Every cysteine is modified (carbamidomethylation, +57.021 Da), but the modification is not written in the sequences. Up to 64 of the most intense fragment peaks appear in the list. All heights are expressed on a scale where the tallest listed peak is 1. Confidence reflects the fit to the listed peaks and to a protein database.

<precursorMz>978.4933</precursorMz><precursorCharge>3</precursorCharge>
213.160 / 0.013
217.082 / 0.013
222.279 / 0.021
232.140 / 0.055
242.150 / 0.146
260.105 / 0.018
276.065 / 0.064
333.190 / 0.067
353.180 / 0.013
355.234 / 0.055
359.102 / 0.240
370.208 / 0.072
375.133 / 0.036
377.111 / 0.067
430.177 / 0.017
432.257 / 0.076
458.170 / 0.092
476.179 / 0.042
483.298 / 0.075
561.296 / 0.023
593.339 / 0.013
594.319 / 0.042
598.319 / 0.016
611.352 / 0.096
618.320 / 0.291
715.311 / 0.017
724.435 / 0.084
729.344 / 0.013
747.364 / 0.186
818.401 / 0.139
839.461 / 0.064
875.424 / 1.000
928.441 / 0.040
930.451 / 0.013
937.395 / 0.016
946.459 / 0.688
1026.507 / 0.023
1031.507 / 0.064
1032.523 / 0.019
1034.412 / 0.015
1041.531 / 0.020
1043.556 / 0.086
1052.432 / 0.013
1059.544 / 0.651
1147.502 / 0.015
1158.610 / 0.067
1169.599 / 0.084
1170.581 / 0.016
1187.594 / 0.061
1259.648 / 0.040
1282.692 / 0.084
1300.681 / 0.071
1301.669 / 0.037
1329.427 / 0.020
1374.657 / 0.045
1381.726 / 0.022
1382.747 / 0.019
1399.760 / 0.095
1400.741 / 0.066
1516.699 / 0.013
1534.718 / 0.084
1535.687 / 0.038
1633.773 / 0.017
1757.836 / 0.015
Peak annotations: 232.140 [y2+ +GR]; 333.190 [y3+ +T]; 432.257 [y4+ +V]; 561.296 [y5+ +E]; 618.320 [y6+ +G]; 747.364 [y7+ +E]; 818.401 [y8+ +A]; 875.424 [y9+ +G]; 946.459 [y10+ +A]; 1059.544 [y11+ +I]; 1158.610 [y12+ +V]; 1259.648 [y13+ +T]; 1534.718 [y15+ +CD]; 1633.773 [y16+ +V]; 242.150 [b2+ +IQ]; 355.234 [b3+ +L]; 483.298 [b5+ +GA]; 611.352 [b6+ +Q]; 724.435 [b7+ +I]; 839.461 [b8+ +D]; 1043.556 [b10+ +GF]; 1187.594 [b12+ +GS]; 1300.681 [b13+ +I]; 1399.760 [b14+ +V]; 928.441 [y10-H2O+]; 1041.531 [y11-H2O+]; 1516.699 [y15-H2O+]; 593.339 [b6-H2O+]; 594.319 [b6-NH3+]; 1169.599 [b12-H2O+]; 1170.581 [b12-NH3+]; 1282.692 [b13-H2O+]; 213.160 [internal IV]; 217.082 [internal DT]; 260.105 [internal VC]; 276.065 [internal CD]; 359.102 [internal CDT-H2O]; 370.208 [internal QLGA]; 375.133 [internal VCD]; 377.111 [internal CDT]; 476.179 [internal VCDT]
Peptide call: IQLGAQIDGFGSIVCDTVIAGAEGEVTGR 0.99
Modifications: only the fixed ones
Elemental formula: C125H205N35O44S
Theoretical neutral mass: 2932.4600 Da
Mass error: -0.7 ppm
Observed mass: 2932.458 Da
Order not shown by the fragments: I1-Q2, G4-A5, G9-F10, G11-S12, C15-D16, G28-R29

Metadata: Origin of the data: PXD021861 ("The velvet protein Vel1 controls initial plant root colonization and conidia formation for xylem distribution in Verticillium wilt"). organism=Verticillium dahliae JR2. Sample details: strain: JR2; material: mycelium; medium: potato dextrose medium; time: 72 h growth; extract: GFP-Trap affinity pull-down. The protease here was trypsin. MS instrument: Q Exactive HF. Fragment peaks have been charge-reduced to 1+ wherever their charge could be determined.